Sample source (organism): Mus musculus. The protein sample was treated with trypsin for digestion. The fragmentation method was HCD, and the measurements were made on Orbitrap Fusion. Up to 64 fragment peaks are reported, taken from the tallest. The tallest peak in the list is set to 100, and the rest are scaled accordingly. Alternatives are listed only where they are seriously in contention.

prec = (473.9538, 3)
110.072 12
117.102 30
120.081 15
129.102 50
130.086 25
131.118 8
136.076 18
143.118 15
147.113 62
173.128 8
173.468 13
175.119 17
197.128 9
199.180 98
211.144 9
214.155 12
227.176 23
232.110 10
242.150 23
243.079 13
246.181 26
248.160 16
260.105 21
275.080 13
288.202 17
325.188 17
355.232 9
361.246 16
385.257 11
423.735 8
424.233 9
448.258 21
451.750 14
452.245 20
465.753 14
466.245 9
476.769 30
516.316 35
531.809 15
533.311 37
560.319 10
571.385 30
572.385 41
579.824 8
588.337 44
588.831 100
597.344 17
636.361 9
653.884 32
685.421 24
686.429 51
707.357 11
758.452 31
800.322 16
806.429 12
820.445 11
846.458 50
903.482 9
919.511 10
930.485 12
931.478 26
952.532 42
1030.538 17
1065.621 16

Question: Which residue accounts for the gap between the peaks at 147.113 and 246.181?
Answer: Peak-to-peak difference 99.068; matches valine (V), residue mass 99.068.

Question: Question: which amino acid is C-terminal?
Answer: That is lysine (K).

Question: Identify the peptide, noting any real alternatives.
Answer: LLQLGHK[+114.0429]GGGVVK
P(correct): 0.99

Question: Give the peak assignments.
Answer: Imm-H = 110.072, y1-H2O+ = 129.102, y1-NH3+ = 130.086, y1+ = 147.113, y3++ = 173.128, a2+ = 199.180, internal LQ-CO = 214.155, b2+ = 227.176, internal LQ = 242.150, y2+ = 246.181, b3+ = 355.232, y8++ = 448.258, y9++ = 476.769, y6+ = 516.316, y10++ = 533.311, y11-NH3++ = 588.831, y11++ = 597.344, y12++ = 653.884, y7+ = 758.452, y9+ = 952.532, y10+ = 1065.621

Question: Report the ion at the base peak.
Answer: The peak at m/z 588.831 is the ion y11-NH3++, which here means the last 11 residues (QLGHKGGGVVK), charge 2+ after loss of ammonia.

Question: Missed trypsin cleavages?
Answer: No site was missed.